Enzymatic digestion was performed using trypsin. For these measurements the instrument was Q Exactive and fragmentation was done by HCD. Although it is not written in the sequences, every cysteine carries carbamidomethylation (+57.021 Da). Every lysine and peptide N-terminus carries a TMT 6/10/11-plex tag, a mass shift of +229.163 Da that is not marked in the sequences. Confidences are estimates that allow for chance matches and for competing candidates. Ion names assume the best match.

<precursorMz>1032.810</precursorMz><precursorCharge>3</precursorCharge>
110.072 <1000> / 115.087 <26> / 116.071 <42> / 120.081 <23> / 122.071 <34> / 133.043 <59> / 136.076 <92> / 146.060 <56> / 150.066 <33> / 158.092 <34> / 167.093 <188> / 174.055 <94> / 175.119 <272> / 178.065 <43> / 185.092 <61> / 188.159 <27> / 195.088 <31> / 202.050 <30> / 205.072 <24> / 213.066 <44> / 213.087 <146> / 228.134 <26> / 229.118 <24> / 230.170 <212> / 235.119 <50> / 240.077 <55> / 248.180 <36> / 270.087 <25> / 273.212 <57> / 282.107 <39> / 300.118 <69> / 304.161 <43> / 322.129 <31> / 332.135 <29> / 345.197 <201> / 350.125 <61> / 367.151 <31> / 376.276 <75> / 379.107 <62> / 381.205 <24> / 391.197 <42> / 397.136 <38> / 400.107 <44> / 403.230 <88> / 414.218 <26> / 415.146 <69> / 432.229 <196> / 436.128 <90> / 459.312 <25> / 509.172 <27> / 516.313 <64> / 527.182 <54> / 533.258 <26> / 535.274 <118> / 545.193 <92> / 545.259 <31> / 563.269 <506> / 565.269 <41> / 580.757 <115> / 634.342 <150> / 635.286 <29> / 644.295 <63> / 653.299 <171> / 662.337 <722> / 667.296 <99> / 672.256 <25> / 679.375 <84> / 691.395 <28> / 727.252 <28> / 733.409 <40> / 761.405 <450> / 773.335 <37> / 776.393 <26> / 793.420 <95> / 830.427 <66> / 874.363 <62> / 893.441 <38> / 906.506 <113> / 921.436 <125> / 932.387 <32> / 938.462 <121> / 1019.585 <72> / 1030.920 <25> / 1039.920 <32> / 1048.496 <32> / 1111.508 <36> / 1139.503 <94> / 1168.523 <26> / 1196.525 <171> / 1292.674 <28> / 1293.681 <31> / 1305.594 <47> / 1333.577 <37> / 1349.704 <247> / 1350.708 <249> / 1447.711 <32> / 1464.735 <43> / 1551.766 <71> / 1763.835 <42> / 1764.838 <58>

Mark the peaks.
- H immonium, 110.072
- C(cam) immonium, 133.043
- Y immonium, 136.076
- y1-NH3+, 158.092
- int GH-CO, 167.093
- y1+, 175.119
- int PD-CO, 185.092
- int GH, 195.088
- int PD, 213.087
- int IN, 228.134
- int VE, 229.118
- cleaved tag, 230.170
- int HP, 235.119
- int PDS-H2O, 282.107
- int PDS, 300.118
- y2+, 304.161
- b1+, 345.197
- int CW(+31.99), 379.107
- int INY, 391.197
- y3+, 403.230
- b2-H2O+, 414.218
- int PDSD, 415.146
- b2+, 432.229
- int CW(+31.99)G, 436.128
- y4+, 516.313
- a3+, 535.274
- b3-H2O+, 545.259
- b3+, 563.269
- a4+, 634.342
- b4+, 662.337
- b9++, 667.296
- y5+, 679.375
- a5+, 733.409
- b5+, 761.405
- b11++, 773.335
- y14++, 776.393
- y6+, 793.420
- b13++, 874.363
- a6+, 893.441
- y7+, 906.506
- b6+, 921.436
- y8+, 1019.585
- a7+, 1111.508
- b7+, 1139.503
- y20++, 1168.523
- b8+, 1196.525
- y11+, 1292.674
- y11+ 13C, 1293.681
- a9+, 1305.594
- b9+, 1333.577
- y12+, 1349.704
- y12+ 13C, 1350.708
- y13-NH3+, 1447.711
- y13+, 1464.735
- y14+, 1551.766
- y16+, 1763.835
- y16+ 13C, 1764.838

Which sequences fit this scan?
DSMVVCW(+31.99)GHPDSDGGSEIINYIVER, 0.90

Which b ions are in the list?
b1, b2, b3, b4, b5, b6, b7, b8, b9, b11 and b13.

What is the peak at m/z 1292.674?
The ion y11+ accounts for m/z 1292.674: the last 11 residues (GSEIINYIVER), charge 1+.